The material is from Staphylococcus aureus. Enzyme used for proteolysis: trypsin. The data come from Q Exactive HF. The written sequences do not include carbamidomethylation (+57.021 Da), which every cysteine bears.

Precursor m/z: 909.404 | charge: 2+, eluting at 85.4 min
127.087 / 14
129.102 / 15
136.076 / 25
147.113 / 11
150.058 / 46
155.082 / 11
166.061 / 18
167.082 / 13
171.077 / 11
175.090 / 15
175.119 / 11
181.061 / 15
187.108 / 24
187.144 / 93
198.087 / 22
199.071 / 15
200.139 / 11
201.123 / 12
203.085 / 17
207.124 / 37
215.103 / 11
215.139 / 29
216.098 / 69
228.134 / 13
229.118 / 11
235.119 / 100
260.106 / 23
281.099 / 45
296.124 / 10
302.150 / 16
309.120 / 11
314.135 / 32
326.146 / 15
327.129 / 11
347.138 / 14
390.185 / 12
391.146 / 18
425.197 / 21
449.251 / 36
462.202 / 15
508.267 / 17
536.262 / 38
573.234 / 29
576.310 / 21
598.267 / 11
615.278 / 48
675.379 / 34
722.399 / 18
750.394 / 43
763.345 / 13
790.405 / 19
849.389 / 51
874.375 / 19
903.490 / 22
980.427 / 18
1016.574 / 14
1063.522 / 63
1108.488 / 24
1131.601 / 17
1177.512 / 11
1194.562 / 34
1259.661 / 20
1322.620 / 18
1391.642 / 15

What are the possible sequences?
TLPHPGFPTDMQSQMM 99%

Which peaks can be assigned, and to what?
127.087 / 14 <?>
129.102 / 15 <?>
136.076 / 25 <?>
147.113 / 11 <?>
150.058 / 46 <y1>
155.082 / 11 <?>
166.061 / 18 <?>
167.082 / 13 <?>
171.077 / 11 <?>
175.090 / 15 <?>
175.119 / 11 <?>
181.061 / 15 <?>
187.108 / 24 <?>
187.144 / 93 <a2>
198.087 / 22 <?>
199.071 / 15 <?>
200.139 / 11 <?>
201.123 / 12 <?>
203.085 / 17 <?>
207.124 / 37 <?>
215.103 / 11 <?>
215.139 / 29 <b2>
216.098 / 69 <?>
228.134 / 13 <?>
229.118 / 11 <?>
235.119 / 100 <?>
260.106 / 23 <?>
281.099 / 45 <y2>
296.124 / 10 <PTD-H2O internal>
302.150 / 16 <PGF internal>
309.120 / 11 <?>
314.135 / 32 <PTD internal>
326.146 / 15 <?>
327.129 / 11 <?>
347.138 / 14 <MQS internal>
390.185 / 12 <?>
391.146 / 18 <y3-H2O>
425.197 / 21 <?>
449.251 / 36 <b4>
462.202 / 15 <?>
508.267 / 17 <?>
536.262 / 38 <PHPGF internal>
573.234 / 29 <PTDMQ internal>
576.310 / 21 <?>
598.267 / 11 <?>
615.278 / 48 <PGFPTD internal>
675.379 / 34 <?>
722.399 / 18 <a7>
750.394 / 43 <b7>
763.345 / 13 <?>
790.405 / 19 <?>
849.389 / 51 <?>
874.375 / 19 <?>
903.490 / 22 <?>
980.427 / 18 <?>
1016.574 / 14 <?>
1063.522 / 63 <b10>
1108.488 / 24 <?>
1131.601 / 17 <?>
1177.512 / 11 <?>
1194.562 / 34 <b11>
1259.661 / 20 <?>
1322.620 / 18 <b12>
1391.642 / 15 <b13-H2O>